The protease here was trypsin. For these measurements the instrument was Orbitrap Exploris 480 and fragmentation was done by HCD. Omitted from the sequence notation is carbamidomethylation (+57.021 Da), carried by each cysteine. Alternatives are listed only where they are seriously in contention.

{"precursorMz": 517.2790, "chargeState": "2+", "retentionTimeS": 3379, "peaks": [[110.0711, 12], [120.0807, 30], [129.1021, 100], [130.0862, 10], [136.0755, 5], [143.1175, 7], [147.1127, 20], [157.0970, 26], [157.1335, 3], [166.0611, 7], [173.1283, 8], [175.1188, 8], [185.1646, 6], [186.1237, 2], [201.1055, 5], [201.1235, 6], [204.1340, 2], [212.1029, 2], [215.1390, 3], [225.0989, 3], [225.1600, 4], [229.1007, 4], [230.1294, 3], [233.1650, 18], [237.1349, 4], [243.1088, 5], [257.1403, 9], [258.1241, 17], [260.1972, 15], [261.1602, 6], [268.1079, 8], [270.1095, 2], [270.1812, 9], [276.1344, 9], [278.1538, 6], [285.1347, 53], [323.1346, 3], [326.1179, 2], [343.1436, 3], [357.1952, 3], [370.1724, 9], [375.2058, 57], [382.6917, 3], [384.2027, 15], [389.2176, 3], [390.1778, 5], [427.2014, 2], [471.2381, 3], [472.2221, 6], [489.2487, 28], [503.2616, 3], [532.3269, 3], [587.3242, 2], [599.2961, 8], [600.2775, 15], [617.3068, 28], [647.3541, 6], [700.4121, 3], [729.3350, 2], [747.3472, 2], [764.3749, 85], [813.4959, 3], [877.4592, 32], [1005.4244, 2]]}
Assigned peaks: y1 +K 147.1127, y2 +M 278.1538, y3 +P 375.2058, y4 +N 489.2487, y5 +Q 617.3068, y6 +F 764.3749, y6^2 382.6917, y7 +I 877.4592, b2 +GV 157.0970, b3 +I 270.1812, y1-NH3 130.0862, y3-H2O 357.1952, y4-H2O 471.2381, y4-NH3 472.2221, y5-NH3 600.2775, y6-NH3 747.3472, a2 129.1021, int(PM-CO) 201.1055, int(NP) 212.1029, int(PM) 229.1007, int(IF-CO) 233.1650, int(QN) 243.1088, int(IF) 261.1602, int(FQ) 276.1344, int(NPM) 343.1436, int(IFQ) 389.2176, int(FQN) 390.1778, int(IFQN) 503.2616, Imm-F 120.0807
First choice: GVIFQNPMK
Estimated confidence: 99%
Not ruled out: none found
Precursor mass error: +0.8 ppm
Explained intensity: 68%
Neutral mass: 1032.543 Da
Residues whose order the peaks leave open: G1-V2